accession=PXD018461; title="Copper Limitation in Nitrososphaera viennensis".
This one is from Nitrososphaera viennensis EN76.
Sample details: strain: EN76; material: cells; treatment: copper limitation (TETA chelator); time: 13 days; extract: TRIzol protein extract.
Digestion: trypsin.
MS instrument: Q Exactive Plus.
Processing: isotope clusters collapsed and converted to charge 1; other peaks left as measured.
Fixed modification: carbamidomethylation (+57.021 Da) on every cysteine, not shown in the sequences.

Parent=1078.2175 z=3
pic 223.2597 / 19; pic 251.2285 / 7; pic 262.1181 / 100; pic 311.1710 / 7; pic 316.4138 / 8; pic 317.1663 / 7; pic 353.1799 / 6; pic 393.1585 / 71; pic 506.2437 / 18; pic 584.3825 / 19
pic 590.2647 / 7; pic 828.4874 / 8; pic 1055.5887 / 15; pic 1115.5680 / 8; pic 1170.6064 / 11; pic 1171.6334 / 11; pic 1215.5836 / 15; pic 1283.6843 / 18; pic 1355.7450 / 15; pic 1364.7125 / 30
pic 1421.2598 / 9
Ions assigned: y5 at 584.3825, y9 at 1055.5887, y10 +D at 1170.6064, y11 +L at 1283.6843, y21 2+ at 1171.6334, b2 +(carb)-AF at 262.1181, b3 +M at 393.1585, b4 +I at 506.2437
Candidate peptides:
1) (carb)-AFMIDGNVLDRLFTGNAALDDLNEPALKR [low, 40%]
Measured neutral mass: 3231.631 Da